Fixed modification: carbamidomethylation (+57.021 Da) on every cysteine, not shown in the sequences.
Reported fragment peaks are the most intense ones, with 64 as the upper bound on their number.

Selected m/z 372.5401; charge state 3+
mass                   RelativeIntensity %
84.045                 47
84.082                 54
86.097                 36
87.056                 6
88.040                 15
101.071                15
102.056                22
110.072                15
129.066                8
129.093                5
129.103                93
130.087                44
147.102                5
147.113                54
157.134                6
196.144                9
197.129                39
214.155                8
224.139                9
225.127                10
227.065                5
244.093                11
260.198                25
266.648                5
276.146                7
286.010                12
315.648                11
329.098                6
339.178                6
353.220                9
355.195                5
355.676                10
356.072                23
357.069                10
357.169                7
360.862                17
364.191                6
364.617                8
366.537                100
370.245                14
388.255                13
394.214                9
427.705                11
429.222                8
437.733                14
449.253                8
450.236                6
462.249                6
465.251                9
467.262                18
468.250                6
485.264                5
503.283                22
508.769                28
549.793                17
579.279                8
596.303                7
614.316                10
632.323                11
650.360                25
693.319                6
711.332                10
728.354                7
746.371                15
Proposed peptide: QIKNEDQLK 0.99
Molecular formula: C47H82N14O17
Calculated monoisotopic mass: 1114.5982 Da
Precursor error: +0.2 ppm
Intensity explained: 67%
Cleavages seen: 7 of 8
Observed mass: 1114.598 Da
Peak identities: 84.045 is Imm-E-H2O; 84.082 is Imm-K-NH3; 86.097 is Imm-L/I; 87.056 is Imm-N; 88.040 is Imm-D; 101.071 is a1; 102.056 is Imm-E; 129.103 is y1-H2O; 130.087 is y1-NH3; 147.113 is y1; 214.155 is a2; 224.139 is b2-H2O; 225.127 is b2-NH3; 244.093 is int. NE; 260.198 is y2; 353.220 is b3-NH3; 355.676 is b6-H2O²⁺; 366.537 is precursor-H2O³⁺; 370.245 is b3; 388.255 is y3; 429.222 is y7-NH3²⁺; 437.733 is y7²⁺; 467.262 is b4-NH3; 503.283 is y4; 596.303 is b5-NH3; 614.316 is y5-H2O; 632.323 is y5; 711.332 is b6-NH3; 728.354 is b6; 746.371 is y6

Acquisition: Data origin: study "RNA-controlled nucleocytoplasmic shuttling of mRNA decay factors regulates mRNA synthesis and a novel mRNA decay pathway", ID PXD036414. This one is from Saccharomyces cerevisiae. Conditions of this sample: treatment: anti-FLAG pull-down (bait Xrn1-FLAG); extract: SDS-PAGE in-gel tryptic digest. The digest was prepared with trypsin. Acquired on Q Exactive with HCD.